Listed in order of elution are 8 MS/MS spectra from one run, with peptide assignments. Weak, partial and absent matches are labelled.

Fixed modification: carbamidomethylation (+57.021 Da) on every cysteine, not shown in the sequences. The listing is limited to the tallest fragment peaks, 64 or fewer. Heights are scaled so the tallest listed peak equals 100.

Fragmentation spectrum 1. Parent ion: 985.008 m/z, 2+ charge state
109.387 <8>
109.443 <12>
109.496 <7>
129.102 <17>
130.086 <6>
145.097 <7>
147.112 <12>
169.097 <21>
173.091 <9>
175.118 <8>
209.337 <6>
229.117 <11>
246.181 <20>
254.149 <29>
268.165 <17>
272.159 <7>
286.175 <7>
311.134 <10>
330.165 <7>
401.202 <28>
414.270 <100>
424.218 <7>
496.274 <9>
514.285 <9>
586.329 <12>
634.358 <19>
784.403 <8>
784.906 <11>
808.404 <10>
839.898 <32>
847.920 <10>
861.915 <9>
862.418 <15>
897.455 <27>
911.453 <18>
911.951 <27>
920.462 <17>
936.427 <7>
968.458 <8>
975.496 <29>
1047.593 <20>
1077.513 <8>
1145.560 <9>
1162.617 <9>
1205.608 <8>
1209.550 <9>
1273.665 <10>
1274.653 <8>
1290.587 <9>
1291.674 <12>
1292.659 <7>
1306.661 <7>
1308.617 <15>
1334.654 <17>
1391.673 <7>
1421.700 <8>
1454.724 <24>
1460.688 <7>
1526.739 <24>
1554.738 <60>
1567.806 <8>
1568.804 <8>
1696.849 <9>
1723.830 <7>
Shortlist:
  ATVELYEDRKEGYPAVK isolated at M+1: 0.99
Monoisotopic mass: 1967.0000 Da | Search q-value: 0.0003 | Protein match: [Pyruvate dehydrogenase (acetyl-transferring)] kinase isozyme 3, mitochondrial (PDK3, Q15120)
Ions assigned: 414.270 = y4, 1554.738 = b13, 254.149 = b3-H2O, 975.496 = precursor-H2O++, 401.202 = b4, 911.951 = b16++ 13C, 1454.724 = y12, 1526.739 = a13, 169.097 = internal PA, 246.181 = y2, 1047.593 = y9, 634.358 = y6, 911.453 = b16++, 268.165 = internal PAV, 129.102 = y1-H2O, 1334.654 = b11, 862.418 = b15++ 13C, 147.112 = y1, 229.117 = internal VE, 784.906 = y13++ 13C, 496.274 = b5-H2O, 514.285 = b5, 861.915 = b15++, 173.091 = b2, 1162.617 = y10, 1696.849 = y14, 784.403 = y13++, 1205.608 = b10, 1568.804 = y13 13C, 1567.806 = y13, 1077.513 = b9, 1391.673 = b12, 272.159 = b3, 330.165 = internal TVE, 1306.661 = a11, 145.097 = a2, 130.086 = y1-NH3

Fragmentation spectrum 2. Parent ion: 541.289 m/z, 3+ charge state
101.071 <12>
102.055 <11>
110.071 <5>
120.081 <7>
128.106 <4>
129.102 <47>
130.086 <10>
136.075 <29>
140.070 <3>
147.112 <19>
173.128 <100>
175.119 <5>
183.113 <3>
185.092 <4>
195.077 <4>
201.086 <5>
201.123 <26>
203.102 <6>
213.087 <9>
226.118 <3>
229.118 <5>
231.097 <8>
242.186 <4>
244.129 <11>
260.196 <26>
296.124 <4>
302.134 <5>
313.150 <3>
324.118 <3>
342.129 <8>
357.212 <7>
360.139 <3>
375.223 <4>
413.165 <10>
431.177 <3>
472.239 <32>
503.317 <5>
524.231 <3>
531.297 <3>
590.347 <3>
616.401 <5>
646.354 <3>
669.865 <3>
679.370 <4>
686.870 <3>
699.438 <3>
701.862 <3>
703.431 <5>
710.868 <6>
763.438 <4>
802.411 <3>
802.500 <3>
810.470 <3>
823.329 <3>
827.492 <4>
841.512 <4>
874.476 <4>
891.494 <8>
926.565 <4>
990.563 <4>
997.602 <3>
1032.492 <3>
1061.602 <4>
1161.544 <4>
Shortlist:
  TVETEAVQM[Oxidation]LKDIK isolated at M+1: 0.99
Monoisotopic mass: 1619.8440 Da | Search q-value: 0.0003 | Protein match: Serine/threonine-protein phosphatase 2A 56 kDa regulatory subunit delta isoform (PPP2R5D, Q14738)
Ions assigned: 173.128 = a2, 129.102 = y1-H2O, 260.196 = y2, 201.123 = b2, 147.112 = y1, 101.071 = Imm-Q, 102.055 = Imm-E, 244.129 = internal KD, 130.086 = y1-NH3, 213.087 = internal ET-H2O, 231.097 = internal ET, 342.129 = internal ETE-H2O, 891.494 = y7, 357.212 = y3-H2O, 710.868 = y12++, 203.102 = internal ET-CO, 229.118 = internal VE, 302.134 = internal TEA, 201.086 = internal EA, 503.317 = y4, 616.401 = y5, 990.563 = y8, 1061.602 = y9, 874.476 = y7-NH3, 926.565 = y8-CH4SO, 763.438 = y6, 375.223 = y3, 242.186 = y2-H2O, 827.492 = y7-CH4SO, 701.862 = y12-H2O++, 646.354 = y11++, 699.438 = y6-CH4SO, 431.177 = internal ETEA, 360.139 = internal ETE, 183.113 = b2-H2O, 997.602 = y9-CH4SO

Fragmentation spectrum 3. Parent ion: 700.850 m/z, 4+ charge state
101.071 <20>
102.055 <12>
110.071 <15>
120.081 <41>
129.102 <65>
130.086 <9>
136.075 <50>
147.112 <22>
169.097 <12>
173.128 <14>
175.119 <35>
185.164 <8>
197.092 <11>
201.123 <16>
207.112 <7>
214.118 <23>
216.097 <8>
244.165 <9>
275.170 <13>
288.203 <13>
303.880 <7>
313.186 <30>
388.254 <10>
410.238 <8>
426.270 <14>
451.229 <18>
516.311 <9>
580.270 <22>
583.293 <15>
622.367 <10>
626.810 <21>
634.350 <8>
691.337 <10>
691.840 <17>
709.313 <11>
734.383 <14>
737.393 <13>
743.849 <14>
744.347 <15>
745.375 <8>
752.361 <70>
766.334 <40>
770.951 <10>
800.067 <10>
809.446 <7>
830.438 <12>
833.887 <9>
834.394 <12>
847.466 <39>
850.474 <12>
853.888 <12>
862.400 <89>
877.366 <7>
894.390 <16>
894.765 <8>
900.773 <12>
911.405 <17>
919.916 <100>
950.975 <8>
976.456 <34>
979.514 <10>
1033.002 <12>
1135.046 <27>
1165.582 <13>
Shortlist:
  VNTSKGFLIDGYPREVQQGEEFER isolated at M+2: 0.99
Monoisotopic mass: 2797.3671 Da | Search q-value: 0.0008 | Protein match: Adenylate kinase isoenzyme 1 (AK1, P00568)
Ions assigned: 919.916 = y15++, 862.400 = y14++, 752.361 = y12++, 136.075 = Imm-Y, 120.081 = Imm-F, 766.334 = y6, 847.466 = b8, 175.119 = y1, 976.456 = y16++, 1135.046 = y19++, 214.118 = b2, 580.270 = y4, 101.071 = Imm-Q, 451.229 = y3, 911.405 = y15-NH3++, 894.390 = y7, 744.347 = y12-NH3++ 13C, 734.383 = b7, 743.849 = y12-NH3++, 1165.582 = b21-H2O++, 834.394 = y13++ 13C, 102.055 = Imm-E, 853.888 = y14-NH3++, 830.438 = b8-NH3, 1033.002 = y17++, 197.092 = b2-NH3, 709.313 = y5, 833.887 = y13++, 216.097 = internal NT, 877.366 = y7-NH3

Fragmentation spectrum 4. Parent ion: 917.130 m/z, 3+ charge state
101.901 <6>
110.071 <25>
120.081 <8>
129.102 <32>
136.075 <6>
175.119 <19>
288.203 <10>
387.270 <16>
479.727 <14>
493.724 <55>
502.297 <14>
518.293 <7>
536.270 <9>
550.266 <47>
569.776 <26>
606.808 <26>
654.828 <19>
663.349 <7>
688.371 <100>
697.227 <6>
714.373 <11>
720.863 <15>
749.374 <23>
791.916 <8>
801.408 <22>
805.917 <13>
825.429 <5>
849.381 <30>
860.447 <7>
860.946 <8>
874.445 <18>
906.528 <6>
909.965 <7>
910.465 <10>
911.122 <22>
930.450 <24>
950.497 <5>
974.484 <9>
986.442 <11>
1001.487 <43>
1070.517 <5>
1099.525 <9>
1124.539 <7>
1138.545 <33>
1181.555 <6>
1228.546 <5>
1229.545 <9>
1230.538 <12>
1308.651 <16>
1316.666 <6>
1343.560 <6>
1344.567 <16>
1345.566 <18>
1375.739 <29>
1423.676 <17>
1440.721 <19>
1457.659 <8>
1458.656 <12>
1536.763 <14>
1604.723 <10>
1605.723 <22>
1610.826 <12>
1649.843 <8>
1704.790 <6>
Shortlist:
  RNFTSAGDHIIIDGLHAESPDDLVR isolated at M+1: 0.99
Monoisotopic mass: 2747.3627 Da | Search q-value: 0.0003 | Protein match: Mitochondrial intermediate peptidase (MIPEP, Q99797)
Ions assigned: 493.724 = b9++, 550.266 = b10++, 1001.487 = y9, 1138.545 = y10, 849.381 = b8, 606.808 = b11++, 569.776 = y10++, 110.071 = Imm-H, 930.450 = y8, 749.374 = b14++, 911.122 = precursor-NH3+++, 801.408 = y7, 654.828 = y12++, 175.119 = y1, 1440.721 = b13, 874.445 = b16++, 1423.676 = y13, 387.270 = y3, 1308.651 = y12, 720.863 = b13++, 502.297 = y4, 1536.763 = y14, 805.917 = b15++, 1610.826 = b15, 714.373 = y6, 986.442 = b9, 910.465 = b17++ 13C, 974.484 = b18++, 1099.525 = b10, 120.081 = Imm-F, 1649.843 = y15, 909.965 = b17++, 663.349 = b12++, 1181.555 = b22++, 825.429 = y15++, 950.497 = y17++

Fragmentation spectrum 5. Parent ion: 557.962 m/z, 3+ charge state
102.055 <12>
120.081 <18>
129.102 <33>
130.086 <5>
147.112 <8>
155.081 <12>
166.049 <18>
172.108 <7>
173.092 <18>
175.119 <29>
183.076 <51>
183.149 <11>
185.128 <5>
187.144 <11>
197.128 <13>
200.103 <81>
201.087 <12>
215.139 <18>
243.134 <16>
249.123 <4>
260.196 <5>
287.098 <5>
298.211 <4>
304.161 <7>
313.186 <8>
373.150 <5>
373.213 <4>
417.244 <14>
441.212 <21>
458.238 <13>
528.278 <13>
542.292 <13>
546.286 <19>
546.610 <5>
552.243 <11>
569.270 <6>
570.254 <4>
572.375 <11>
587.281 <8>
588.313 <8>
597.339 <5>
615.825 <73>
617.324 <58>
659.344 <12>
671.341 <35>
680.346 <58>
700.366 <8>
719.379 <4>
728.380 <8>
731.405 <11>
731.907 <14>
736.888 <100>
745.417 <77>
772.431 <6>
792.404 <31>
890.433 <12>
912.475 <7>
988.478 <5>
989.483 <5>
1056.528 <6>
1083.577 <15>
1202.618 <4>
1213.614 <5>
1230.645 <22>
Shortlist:
  AQLEFN[Ammonia-loss]QIKAEIER: 0.60
  AQLEFNQ[Ammonia-loss]IKAEIER: 0.15
The doubt is over which residue is modified.
Ions assigned for the first candidate: 736.888 = y12++, 200.103 = b2, 745.417 = y6, 615.825 = y10++, 680.346 = y11++, 617.324 = y5, 183.076 = b2-NH3, 671.341 = y11-H2O++, 792.404 = y13-NH3++, 175.119 = y1, 1230.645 = y10, 546.286 = y4, 215.139 = internal LE-CO, 120.081 = Imm-F, 173.092 = internal AE-CO, 243.134 = internal LE, 1083.577 = y9, 417.244 = y3, 528.278 = b9++, 542.292 = y9++, 201.087 = internal AE, 102.055 = Imm-E, 313.186 = b3, 172.108 = a2, 304.161 = y2, 373.150 = internal FN[Ammonia-loss]Q, 1213.614 = y10-NH3, 373.213 = y6++

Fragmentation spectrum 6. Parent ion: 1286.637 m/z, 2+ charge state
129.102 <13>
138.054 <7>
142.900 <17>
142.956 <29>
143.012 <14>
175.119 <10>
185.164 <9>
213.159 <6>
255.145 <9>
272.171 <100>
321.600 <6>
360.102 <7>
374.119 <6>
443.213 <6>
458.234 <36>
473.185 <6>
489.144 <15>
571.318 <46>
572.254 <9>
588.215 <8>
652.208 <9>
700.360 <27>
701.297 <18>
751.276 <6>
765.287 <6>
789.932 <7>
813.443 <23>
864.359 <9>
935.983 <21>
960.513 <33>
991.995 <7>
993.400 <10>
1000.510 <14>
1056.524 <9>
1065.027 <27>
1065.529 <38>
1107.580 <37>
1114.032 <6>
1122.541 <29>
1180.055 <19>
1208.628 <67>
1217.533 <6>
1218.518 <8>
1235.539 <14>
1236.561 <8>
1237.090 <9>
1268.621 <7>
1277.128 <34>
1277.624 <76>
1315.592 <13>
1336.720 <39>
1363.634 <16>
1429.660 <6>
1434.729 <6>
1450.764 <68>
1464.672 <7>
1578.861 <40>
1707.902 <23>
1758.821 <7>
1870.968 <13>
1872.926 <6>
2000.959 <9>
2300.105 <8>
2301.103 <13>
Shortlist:
  VIDDEEYEKNKTFFLEIGEPR isolated at M+1: 0.99
Monoisotopic mass: 2570.2540 Da | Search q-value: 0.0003 | Protein match: Sodium/calcium exchanger 1 (SLC8A1, P32418)
Ions assigned: 272.171 = y2, 1277.624 = precursor-NH3++, 1450.764 = y12, 1208.628 = y10, 571.318 = y5, 1578.861 = y13, 1336.720 = y11, 1065.529 = y17++ 13C, 1107.580 = y9, 458.234 = y4, 1277.128 = precursor-H2O++, 960.513 = y8, 1122.541 = y18++, 1065.027 = y17++, 700.360 = y6, 1707.902 = y14, 813.443 = y7, 935.983 = y15++, 1180.055 = y19++, 701.297 = b6, 1363.634 = b11, 489.144 = internal DDEE, 1235.539 = b10, 1000.510 = y16++, 2301.103 = b19 13C, 1870.968 = y15, 993.400 = b8, 175.119 = y1, 864.359 = b7, 2000.959 = b16, 572.254 = b5, 1056.524 = y17-NH3++, 185.164 = a2, 255.145 = y2-NH3, 1218.518 = b10-NH3, 2300.105 = b19, 789.932 = y13++, 1758.821 = b14, 360.102 = internal DDE, 991.995 = y16-NH3++, 1464.672 = b12, 1114.032 = y18-NH3++, 443.213 = b4, 213.159 = b2, 374.119 = internal DEE, 1217.533 = b10-H2O, 473.185 = internal IDDE

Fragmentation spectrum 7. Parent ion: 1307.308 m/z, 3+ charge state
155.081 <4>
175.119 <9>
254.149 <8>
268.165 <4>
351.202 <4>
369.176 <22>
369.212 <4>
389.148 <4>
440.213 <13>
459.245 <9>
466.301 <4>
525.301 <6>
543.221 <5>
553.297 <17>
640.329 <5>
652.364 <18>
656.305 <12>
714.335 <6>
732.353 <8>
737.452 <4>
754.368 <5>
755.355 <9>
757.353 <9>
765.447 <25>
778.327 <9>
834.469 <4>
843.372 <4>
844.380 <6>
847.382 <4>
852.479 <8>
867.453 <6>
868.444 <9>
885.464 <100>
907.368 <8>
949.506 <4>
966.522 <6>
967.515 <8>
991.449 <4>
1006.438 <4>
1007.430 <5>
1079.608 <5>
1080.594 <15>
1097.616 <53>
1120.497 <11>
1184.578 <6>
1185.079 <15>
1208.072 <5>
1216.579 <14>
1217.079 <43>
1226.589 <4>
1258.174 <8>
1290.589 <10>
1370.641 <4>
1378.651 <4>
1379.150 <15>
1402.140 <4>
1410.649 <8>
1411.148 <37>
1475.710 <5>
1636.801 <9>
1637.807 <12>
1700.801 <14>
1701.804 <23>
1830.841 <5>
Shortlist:
  ICDPGLTSFEPEALGNLVEGMDFHKFYFENLLSK isolated at M+2: 0.55
Ions assigned: 656.305 = b6, 1120.497 = b10, 757.353 = b7, 844.380 = b8, 543.221 = b5, 389.148 = b3, 1370.641 = b25-H2O++, 991.449 = b9

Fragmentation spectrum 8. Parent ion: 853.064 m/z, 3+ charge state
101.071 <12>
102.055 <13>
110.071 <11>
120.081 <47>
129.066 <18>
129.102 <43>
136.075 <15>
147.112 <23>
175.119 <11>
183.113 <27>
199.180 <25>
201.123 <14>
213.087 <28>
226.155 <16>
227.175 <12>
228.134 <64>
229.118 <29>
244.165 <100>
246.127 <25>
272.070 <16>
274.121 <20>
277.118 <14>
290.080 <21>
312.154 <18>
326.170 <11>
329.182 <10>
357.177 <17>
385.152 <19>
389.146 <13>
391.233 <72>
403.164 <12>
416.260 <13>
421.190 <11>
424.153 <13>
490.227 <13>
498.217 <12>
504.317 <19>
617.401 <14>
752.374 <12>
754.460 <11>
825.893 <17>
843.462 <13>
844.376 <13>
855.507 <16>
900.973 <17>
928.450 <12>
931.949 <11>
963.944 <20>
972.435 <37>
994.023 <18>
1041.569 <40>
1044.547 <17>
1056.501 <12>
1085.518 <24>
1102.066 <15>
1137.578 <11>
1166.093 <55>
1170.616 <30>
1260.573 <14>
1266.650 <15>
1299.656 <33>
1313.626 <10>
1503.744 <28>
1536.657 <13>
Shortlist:
  GAVECLFEM[Oxidation]GFEEGETHLIFPK isolated at M+1: 0.99
Monoisotopic mass: 2555.1712 Da | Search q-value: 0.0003 | Protein match: Peptide-N(4)-(N-acetyl-beta-glucosaminyl)asparagine amidase (NGLY1, Q96IV0)
Ions assigned: 244.165 = y2, 391.233 = y3, 228.134 = b3, 120.081 = Imm-F, 129.102 = y1-H2O, 1041.569 = y9, 1299.656 = y11, 1170.616 = y10, 229.118 = internal VE, 1503.744 = y13, 246.127 = internal CL-CO, 199.180 = internal LI-CO, 147.112 = y1, 290.080 = internal EC, 274.121 = internal CL, 963.944 = y16++, 504.317 = y4, 385.152 = internal ECL-H2O, 129.066 = b2, 357.177 = b4, 825.893 = y14++, 226.155 = y2-H2O, 855.507 = y7, 272.070 = internal EC-H2O, 277.118 = internal FE, 617.401 = y5, 201.123 = internal VE-CO, 102.055 = Imm-E, 389.146 = internal VEC, 424.153 = internal FEM[Oxidation], 227.175 = internal LI, 101.071 = a2, 752.374 = y13++, 403.164 = internal ECL, 931.949 = y16-CH4SO++, 754.460 = y6, 421.190 = internal CLF, 110.071 = Imm-H, 329.182 = a4

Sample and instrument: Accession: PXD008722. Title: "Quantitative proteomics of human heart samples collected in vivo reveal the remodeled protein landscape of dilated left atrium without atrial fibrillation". The material is from Homo sapiens. Tissue homogenized, TCA precipitated, reduced/alkylated, Lys-C/trypsin in-solution digest, C18 SepPak desalting, high-pH reversed-phase prefractionation into 12 fractions; nano-LC C18 1 h gradient, Q Exactive HF, positive ESI, data-dependent Top12 HCD. The digesting enzyme was trypsin. Fragmentation method: HCD.